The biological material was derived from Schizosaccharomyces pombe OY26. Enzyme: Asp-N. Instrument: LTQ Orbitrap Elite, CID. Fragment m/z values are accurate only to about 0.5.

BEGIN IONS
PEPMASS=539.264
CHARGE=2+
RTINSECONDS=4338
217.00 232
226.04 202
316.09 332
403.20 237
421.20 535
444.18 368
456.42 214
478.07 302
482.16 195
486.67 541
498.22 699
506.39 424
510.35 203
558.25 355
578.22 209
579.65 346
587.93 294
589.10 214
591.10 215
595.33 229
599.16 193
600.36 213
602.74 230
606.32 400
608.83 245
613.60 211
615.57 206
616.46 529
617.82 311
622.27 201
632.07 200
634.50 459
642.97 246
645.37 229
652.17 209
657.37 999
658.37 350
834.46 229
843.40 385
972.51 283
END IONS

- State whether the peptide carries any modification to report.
  Nope.

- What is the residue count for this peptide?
  The peptide has 9 residues.

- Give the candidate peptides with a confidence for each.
  DKSINVWES (confident, 99%)

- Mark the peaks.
  421.20 = y3, 834.46 = y7, 444.18 = b4, 558.25 = b5, 657.37 = b6, 843.40 = b7, 972.51 = b8, 217.00 = y2-H2O, 403.20 = y3-H2O, 226.04 = b2-H2O, 658.37 = b6 isotope

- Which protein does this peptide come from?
  Probable sulfite reductase [NADPH] flavoprotein component (SPCC584.01c, Q09878), residues 366 to 374.

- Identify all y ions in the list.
  y3 and y7.

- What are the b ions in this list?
  b4, b5, b6, b7 and b8.

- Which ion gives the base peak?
  The peak at m/z 657.37 belongs to b6, i.e. the first 6 residues (DKSINV), charge 1+.